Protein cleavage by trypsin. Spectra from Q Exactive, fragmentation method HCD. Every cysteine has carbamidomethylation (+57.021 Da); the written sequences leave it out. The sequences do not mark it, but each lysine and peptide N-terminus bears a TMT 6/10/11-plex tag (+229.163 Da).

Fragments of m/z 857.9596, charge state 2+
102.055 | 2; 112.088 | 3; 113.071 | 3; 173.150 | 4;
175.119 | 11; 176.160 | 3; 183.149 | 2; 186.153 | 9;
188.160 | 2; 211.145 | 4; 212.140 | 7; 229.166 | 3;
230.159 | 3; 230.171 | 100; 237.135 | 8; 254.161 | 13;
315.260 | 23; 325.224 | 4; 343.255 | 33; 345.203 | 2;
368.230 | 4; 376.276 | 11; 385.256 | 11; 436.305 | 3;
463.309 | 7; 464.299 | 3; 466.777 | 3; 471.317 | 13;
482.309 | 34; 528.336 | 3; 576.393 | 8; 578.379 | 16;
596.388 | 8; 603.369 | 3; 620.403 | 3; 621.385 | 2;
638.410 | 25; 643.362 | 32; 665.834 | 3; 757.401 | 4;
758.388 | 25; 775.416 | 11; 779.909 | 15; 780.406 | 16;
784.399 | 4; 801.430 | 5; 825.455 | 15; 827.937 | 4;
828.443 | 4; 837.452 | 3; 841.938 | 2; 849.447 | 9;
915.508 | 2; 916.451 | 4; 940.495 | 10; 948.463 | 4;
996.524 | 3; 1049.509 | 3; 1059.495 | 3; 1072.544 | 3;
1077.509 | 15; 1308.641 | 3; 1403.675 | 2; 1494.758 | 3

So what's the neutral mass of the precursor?
Computed: 1713.905 Da. Method: (m/z − 1.00728) × 2.

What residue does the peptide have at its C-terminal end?
Arginine, symbol R.

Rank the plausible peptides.
IQGDDW(+3.99)EPRPLR
Estimated confidence: highly likely, 90%

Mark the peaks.
102.055 [imm E], 112.088 [imm R-NH3], 175.119 [y1], 230.171 [whole tag], 315.260 [a1], 343.255 [b1], 368.230 [y3-NH3], 385.256 [y3], 464.299 [PRPL internal], 471.317 [b2], 528.336 [b3], 621.385 [y5-NH3], 638.410 [y5], 643.362 [b4], 665.834 [b9^2+], 758.388 [b5], 849.447 [precursor-NH3^2+], 940.495 [y7-NH3], 948.463 [b6], 1049.509 [a7], 1059.495 [b7-H2O], 1077.509 [b7]